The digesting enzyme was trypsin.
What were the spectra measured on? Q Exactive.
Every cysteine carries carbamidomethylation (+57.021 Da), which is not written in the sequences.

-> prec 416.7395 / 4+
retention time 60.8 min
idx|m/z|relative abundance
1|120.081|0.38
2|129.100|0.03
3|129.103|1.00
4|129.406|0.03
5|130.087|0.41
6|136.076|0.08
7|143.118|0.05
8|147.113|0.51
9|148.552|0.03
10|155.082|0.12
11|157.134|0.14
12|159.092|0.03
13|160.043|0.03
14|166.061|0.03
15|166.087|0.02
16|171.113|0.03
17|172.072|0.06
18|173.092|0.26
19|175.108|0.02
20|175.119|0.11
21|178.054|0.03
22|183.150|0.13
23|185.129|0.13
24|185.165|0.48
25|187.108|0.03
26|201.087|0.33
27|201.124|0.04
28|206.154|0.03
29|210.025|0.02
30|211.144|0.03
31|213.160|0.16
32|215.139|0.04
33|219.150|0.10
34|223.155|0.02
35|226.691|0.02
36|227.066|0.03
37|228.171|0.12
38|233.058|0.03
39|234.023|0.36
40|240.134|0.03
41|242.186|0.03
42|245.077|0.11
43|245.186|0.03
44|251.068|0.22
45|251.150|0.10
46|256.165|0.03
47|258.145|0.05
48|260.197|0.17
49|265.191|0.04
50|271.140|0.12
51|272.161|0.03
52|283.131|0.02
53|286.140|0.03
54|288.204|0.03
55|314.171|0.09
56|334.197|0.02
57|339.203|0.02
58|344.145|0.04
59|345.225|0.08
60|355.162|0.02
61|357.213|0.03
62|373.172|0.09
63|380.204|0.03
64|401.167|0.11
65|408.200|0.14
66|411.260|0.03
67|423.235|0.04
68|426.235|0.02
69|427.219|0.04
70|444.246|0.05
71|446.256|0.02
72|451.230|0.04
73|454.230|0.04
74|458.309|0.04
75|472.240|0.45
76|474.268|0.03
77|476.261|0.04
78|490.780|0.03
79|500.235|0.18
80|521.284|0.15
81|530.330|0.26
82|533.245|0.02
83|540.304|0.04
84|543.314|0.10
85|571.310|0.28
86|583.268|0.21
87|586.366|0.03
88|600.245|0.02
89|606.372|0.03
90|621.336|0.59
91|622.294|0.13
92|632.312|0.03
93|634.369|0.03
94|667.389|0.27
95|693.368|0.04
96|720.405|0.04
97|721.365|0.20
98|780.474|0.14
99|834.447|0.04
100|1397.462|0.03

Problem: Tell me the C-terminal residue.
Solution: K, lysine.

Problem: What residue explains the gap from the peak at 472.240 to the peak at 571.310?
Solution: The gap equals 99.070 and corresponds to valine (V), which has a residue mass of 99.068.

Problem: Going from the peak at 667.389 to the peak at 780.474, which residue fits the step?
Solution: The peaks are 113.085 apart, matching leucine or isoleucine (L/I) with residue mass 113.084.

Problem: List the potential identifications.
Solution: VKEDVIAELHGNVLK
Conf.: 99%

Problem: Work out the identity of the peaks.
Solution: 129.10: y1-H2O; 147.11: y1; 472.24: b4; 130.09: y1-NH3; 571.31: b5; 667.39: y6; 530.33: y5; 260.20: y2; 408.20: internal HGNV; 780.47: y7; 228.17: b2; 271.14: internal GNV; 543.31: a5; 314.17: internal IAE; 373.17: internal KED; 444.25: a4; 344.15: internal EDV; 451.23: internal AELH; 454.23: b4-H2O; 211.14: b2-NH3; 242.19: y2-H2O; 490.78: y9^2; 357.21: b3; 339.20: b3-H2O; 446.26: y8-H2O^2; 355.16: internal KED-H2O; 334.20: y6^2

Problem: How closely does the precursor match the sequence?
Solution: Compared with the calculated m/z (416.7399), the error amounts to -0.9 ppm.

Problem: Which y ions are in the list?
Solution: y1, y2, y5, y6, y7 and y9.

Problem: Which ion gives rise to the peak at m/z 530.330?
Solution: It is y5 at m/z 530.330: the last 5 residues (GNVLK), charge 1+.

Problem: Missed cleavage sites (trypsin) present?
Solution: Missed sites: 1, after K2.